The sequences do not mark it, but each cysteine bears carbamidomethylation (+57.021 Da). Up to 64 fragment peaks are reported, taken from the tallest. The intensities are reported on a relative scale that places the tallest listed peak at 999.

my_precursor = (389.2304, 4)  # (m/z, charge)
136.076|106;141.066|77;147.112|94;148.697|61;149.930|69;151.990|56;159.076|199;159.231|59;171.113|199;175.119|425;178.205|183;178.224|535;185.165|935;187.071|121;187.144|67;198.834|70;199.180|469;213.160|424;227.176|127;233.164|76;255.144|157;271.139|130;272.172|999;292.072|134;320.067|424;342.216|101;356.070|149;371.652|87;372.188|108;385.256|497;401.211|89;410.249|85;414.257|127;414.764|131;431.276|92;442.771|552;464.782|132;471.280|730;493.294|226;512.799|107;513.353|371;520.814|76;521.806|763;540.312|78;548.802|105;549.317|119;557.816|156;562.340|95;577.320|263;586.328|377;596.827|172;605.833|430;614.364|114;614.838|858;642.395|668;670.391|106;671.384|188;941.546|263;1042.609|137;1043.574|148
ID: VLLGETGK(+114.04)EKLPR [very strong, 99%]
Mods: a diglycine remnant of ubiquitin on K8 | Elemental formula: C68H120N20O21 | Calculated monoisotopic mass: 1552.8937 Da | Error: -0.8 ppm | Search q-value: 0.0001 | Species: Homo sapiens | Precursor neutral mass: 1552.892 Da | Stretches of unproven order: V1-L2
Assignments: TG-H2O internal = 141.066, TG internal = 159.076, LG internal = 171.113, y1 = 175.119, a2 = 185.165, GE internal = 187.071, LL-CO internal = 199.180, b2 = 213.160, LL internal = 227.176, y2-NH3 = 255.144, y2 = 272.172, K(+114.04)E internal = 372.188, y3 = 385.256, y6++ = 442.771, y7++ = 471.280, y8-H2O++ = 512.799, y4 = 513.353, y8++ = 521.806, y9-H2O++ = 577.320, y9++ = 586.328, y10-H2O++ = 605.833, y10++ = 614.838, y5 = 642.395, y11++ = 671.384, y7 = 941.546, y8 = 1042.609

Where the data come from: Sample species: Homo sapiens. Experimental condition: strain: HEK293T; material: cells; genotype: mysterin wild type overexpression; extract: K-ε-GG ubiquitin remnant peptide enrichment. Digest: trypsin. Run on Orbitrap Fusion Lumos, fragmented with HCD.